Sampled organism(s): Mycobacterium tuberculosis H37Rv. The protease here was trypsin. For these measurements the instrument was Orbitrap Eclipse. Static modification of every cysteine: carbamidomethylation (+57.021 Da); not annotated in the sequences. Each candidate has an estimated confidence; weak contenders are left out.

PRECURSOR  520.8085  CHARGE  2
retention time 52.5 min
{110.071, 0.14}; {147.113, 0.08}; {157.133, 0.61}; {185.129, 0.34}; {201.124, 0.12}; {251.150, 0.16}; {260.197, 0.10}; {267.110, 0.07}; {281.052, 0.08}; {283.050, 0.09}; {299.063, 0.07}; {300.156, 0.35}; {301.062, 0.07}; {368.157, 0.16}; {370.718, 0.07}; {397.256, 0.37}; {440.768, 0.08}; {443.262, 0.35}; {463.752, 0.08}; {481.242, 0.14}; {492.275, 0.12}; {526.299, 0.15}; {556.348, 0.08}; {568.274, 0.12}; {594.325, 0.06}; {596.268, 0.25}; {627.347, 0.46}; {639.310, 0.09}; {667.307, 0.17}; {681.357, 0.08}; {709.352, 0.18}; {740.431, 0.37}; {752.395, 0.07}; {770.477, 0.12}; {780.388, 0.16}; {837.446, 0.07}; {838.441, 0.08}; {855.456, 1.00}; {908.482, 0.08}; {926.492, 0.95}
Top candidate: AAQTLLPQAK (90%)
Formula: C46H81N13O14
Calculated mass: 1039.6026 Da
Error: -0.1 ppm
Share of listed intensity explained: 10%
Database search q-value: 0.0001
Protein match: Probable lipase LipD (lipD, P95290)
Observed mass: 1039.602 Da
Labelled peaks: 147.113 is y1; 201.124 is y2-NH3; 440.768 is y8-H2O(2+); 443.262 is y4; 556.348 is y5; 770.477 is y7
Probable co-eluting peptide: IADLTEHLK (2+), giving 185.129 is b2; 260.197 is y2; 300.156 is b3; 397.256 is y3; 526.299 is y4; 627.347 is y5; 740.431 is y6; 780.388 is b7; 855.456 is y7; 926.492 is y8